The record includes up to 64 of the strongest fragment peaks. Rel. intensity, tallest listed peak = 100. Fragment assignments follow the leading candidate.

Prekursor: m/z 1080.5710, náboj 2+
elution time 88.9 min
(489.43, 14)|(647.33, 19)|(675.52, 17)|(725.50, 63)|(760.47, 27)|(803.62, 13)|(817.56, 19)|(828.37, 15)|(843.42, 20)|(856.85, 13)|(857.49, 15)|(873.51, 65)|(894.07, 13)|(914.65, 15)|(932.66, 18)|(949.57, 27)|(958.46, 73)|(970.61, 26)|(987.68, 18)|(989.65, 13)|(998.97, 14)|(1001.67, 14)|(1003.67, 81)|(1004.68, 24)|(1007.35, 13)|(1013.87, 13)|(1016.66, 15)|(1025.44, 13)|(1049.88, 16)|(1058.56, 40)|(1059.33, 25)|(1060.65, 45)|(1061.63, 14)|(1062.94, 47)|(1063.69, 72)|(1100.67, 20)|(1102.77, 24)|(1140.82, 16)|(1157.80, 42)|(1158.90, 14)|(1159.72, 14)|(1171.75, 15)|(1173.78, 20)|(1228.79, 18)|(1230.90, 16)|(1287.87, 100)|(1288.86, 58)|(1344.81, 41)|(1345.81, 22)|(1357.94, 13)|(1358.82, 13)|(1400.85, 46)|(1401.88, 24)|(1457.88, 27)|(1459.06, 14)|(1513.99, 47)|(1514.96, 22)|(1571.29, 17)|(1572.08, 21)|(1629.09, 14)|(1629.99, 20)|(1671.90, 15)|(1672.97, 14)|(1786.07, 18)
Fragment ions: none
Likeliest peptide: unknown
Neutral mass: 2159.127 Da

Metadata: Origin (species): Staphylococcus aureus subsp. aureus str. Newman. Proteolysis: trypsin. Precursor fragmentation: CID. Fragments were measured at unit resolution, so match them within 0.5 m/z.